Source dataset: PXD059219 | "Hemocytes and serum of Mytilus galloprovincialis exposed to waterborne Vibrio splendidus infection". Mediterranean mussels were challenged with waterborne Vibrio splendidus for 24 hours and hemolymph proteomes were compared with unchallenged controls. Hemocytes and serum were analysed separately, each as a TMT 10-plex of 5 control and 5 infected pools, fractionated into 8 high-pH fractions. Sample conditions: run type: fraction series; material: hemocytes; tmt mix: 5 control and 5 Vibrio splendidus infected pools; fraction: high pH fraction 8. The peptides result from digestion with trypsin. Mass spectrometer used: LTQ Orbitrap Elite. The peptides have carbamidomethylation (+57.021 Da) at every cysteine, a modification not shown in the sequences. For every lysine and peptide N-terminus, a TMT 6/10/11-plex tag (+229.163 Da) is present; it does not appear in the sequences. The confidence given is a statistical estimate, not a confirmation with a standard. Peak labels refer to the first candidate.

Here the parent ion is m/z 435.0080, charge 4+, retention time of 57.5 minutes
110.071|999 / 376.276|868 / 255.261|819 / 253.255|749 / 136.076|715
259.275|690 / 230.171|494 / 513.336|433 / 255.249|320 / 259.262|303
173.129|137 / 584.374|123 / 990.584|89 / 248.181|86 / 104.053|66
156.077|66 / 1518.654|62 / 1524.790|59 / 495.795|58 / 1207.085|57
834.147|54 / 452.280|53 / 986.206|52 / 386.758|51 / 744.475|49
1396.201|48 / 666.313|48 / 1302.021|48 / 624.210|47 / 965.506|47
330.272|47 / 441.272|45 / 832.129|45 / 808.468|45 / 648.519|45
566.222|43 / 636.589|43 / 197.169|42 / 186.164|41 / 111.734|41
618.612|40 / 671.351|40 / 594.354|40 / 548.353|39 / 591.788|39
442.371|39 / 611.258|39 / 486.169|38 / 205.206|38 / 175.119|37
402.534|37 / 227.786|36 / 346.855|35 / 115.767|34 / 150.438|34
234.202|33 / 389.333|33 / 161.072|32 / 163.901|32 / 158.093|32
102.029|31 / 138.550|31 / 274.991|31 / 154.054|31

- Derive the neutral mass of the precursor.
  Multiplying (m/z − 1.00728) by 4 gives a neutral mass of 1736.003 Da.

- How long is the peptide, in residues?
  9 residues.

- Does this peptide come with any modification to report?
  No, there is none to report.

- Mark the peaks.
  376.276  y1 +K
513.336  y2 +H
584.374  y3 +A
965.506  y6 +MSY
386.758  b3 2+ +KNA
452.280  b4 2+ +M
990.584  b5 +S
495.795  b5 2+
104.053  M immonium
110.071  H immonium
136.076  Y immonium
230.171  tag ion

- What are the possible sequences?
  KNAMSYAHK - almost certain, 99%

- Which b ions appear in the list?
  b3, b4 and b5.

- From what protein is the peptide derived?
  Actin-modulator (MGAL_10B002664, A0A8B6D0L8), residues 329 to 337.

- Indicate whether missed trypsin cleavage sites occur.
  No cut occurred after K1, so the count is 1.